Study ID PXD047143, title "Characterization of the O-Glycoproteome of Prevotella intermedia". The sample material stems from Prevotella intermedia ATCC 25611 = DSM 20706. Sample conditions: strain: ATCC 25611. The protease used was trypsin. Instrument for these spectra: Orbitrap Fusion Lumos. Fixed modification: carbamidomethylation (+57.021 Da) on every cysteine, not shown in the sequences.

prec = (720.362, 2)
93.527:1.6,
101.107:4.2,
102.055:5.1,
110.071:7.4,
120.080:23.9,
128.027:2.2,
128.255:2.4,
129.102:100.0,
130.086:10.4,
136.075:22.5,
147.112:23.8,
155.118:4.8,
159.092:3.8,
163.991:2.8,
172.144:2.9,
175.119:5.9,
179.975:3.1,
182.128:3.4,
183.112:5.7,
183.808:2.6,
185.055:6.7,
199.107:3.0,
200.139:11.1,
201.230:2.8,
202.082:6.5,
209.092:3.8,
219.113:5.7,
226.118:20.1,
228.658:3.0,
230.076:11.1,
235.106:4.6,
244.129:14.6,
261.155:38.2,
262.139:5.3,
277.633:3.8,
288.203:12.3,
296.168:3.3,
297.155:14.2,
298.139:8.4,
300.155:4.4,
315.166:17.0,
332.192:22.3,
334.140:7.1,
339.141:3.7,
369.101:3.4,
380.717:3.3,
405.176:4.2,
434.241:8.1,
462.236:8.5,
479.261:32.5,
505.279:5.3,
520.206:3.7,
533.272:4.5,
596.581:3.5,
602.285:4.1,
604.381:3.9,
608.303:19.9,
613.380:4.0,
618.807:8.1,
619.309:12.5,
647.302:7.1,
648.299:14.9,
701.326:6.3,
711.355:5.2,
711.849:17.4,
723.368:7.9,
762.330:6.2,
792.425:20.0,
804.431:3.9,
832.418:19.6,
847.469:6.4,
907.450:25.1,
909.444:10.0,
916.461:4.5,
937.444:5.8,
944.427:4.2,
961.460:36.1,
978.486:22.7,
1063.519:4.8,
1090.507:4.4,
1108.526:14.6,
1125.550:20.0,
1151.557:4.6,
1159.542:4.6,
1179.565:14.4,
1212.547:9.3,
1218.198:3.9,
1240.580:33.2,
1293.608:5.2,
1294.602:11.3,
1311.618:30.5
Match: KADFADALEFANK
P(correct): 99%
Formula: C65H98N16O21; Observed mass: 1438.709 Da; Cleavage: one end was not made by the enzyme
Peak identities:
| m/z | ion |
|---|---|
| 129.10 | y_1-H2O |
| 261.16 | y_2 |
| 961.46 | b_9 |
| 1240.58 | y_11 |
| 479.26 | y_4 |
| 1311.62 | y_12 |
| 907.45 | y_8 |
| 120.08 | imm. F |
| 147.11 | y_1 |
| 978.49 | y_9 |
| 332.19 | y_3 |
| 1125.55 | y_10 |
| 792.43 | y_7 |
| 608.30 | y_5 |
| 832.42 | b_8 |
| 711.85 | precursor-NH3++ |
| 315.17 | b_3 |
| 648.30 | b_6 |
| 244.13 | y_2-NH3 |
| 1108.53 | b_10 |
| 1179.57 | b_11 |
| 297.16 | b_3-H2O |
| 1294.60 | y_12-NH3 |
| 200.14 | b_2 |
| 130.09 | y_1-NH3 |
| 462.24 | b_4 |
| 298.14 | b_3-NH3 |
| 434.24 | a_4 |
| 647.30 | b_12++ |
| 334.14 | internal ADF |
| 701.33 | b_7-H2O |
| 219.11 | internal FA |
| 183.11 | b_2-NH3 |
| 505.28 | a_5 |
| 711.36 | precursor-H2O++ |
| 1293.61 | b_12 |
| 102.06 | imm. E |
| 533.27 | b_5 |
| 300.16 | internal DAL |
| 405.18 | internal ADFA |
| 101.11 | a_1 |
| 944.43 | b_9-NH3 |
| 182.13 | b_2-H2O |
| 172.14 | a_2 |